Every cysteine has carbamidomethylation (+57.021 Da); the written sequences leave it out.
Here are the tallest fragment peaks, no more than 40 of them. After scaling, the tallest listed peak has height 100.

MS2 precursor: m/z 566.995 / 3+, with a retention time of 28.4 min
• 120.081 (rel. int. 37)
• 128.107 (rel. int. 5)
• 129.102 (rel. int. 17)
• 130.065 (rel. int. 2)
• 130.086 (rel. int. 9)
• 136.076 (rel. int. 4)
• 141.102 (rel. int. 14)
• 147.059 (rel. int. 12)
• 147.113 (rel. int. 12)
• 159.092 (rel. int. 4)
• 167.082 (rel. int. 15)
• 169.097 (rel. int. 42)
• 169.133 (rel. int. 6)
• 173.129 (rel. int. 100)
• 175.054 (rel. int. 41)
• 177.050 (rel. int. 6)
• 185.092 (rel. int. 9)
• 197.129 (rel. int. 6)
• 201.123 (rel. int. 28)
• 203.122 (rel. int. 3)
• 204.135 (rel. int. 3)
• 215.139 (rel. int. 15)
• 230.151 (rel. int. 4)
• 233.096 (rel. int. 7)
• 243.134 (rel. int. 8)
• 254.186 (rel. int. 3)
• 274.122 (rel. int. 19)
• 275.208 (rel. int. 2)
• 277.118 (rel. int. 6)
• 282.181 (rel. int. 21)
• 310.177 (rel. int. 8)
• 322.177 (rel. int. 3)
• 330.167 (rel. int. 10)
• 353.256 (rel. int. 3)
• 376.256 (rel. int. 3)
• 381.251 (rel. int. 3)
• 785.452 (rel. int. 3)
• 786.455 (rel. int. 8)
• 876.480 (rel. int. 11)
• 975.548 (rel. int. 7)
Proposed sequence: SLELPAIVGTNDITKK
Est. probability: 90%
PTMs: none | Formula: C75H131N19O25 | Bond coverage: 7 of 15 | From protein: Phosphoenolpyruvate-protein phosphotransferase (ptsI, A0ABD4QV93) | Residues: 196-211 | Organism: Vibrio anguillarum | Order taken from the database: S1-L2, L4-I7, G9-I13
Assignments:
ion	m/z
y1	147.113
y2	275.208
y3	376.256
y8	876.480
y9	975.548
b2	201.123
b3	330.167
y1-18	129.102
y1-17	130.086
a2	173.129
int. LPA	282.181
int. PAIV	381.251

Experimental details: Sample origin: Vibrio anguillarum. enzyme=trypsin. Acquisition details: instrument Q Exactive, fragmentation HCD.